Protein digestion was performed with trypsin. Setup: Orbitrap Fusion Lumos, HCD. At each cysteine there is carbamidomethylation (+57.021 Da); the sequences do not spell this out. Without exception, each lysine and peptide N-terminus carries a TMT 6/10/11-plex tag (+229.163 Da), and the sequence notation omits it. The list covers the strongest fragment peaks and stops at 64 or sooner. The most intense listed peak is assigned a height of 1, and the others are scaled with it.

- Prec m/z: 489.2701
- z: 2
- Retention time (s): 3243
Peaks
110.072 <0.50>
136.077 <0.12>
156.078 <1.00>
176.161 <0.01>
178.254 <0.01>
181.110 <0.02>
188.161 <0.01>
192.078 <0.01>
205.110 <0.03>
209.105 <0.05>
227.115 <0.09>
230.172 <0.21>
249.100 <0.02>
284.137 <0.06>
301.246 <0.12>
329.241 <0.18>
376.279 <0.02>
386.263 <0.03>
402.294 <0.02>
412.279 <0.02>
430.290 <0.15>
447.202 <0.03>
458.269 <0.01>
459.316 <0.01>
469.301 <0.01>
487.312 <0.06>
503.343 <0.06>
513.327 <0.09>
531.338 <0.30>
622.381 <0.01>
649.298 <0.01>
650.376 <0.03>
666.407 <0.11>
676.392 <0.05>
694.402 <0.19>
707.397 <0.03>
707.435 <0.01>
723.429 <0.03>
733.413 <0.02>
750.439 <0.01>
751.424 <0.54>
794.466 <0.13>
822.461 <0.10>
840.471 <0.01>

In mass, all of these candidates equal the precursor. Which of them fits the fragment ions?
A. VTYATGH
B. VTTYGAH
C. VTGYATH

Which one? B, VTTYGAH.

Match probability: 0.99
What each peak is: y1 156.078, y2 227.115, y3 284.137, y4 447.202, y6 649.298, b1 329.241, b2 430.290, b3 531.338, b4 694.402, b5 751.424, b6 822.461, y2-H2O 209.105, b2-H2O 412.279, b3-H2O 513.327, b4-H2O 676.392, b5-H2O 733.413, a1 301.246, a2 402.294, a3 503.343, a4 666.407, a5 723.429, a6 794.466, H immonium 110.072, Y immonium 136.077, cleaved tag 230.172